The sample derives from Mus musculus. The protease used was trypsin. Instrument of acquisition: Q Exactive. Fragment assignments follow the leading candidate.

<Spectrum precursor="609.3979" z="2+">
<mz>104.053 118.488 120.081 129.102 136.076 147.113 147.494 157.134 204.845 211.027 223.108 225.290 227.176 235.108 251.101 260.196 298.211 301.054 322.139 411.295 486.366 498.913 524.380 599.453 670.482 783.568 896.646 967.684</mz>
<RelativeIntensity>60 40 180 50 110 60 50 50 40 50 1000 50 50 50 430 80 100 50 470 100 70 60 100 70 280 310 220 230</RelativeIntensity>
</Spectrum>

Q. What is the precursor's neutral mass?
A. From (m/z − 1.00728) × 2 we get 1216.781 Da.

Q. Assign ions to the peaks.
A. 147.11 is y1 +K; 260.20 is y2 +L; 486.37 is y4 +LL; 599.45 is y5 +L; 670.48 is y6 +A; 783.57 is y7 +L; 896.65 is y8 +L; 967.68 is y9 +A; 251.10 is b2 +SY; 322.14 is b3 +A; 129.10 is y1-H2O; 223.11 is a2; 227.18 is internal-LL; 235.11 is internal-YA; 298.21 is internal-ALL; 411.30 is internal-LLAL; 136.08 is imm(Y)

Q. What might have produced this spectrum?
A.
1. SYALLALLLLK 0.99

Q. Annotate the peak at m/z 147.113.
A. m/z: 147.113 | Ion: y1 | Description: the last residue (K), charge 1+

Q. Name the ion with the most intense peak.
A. That peak, m/z 223.108, is a2: the first 2 residues (SY), charge 1+, minus CO.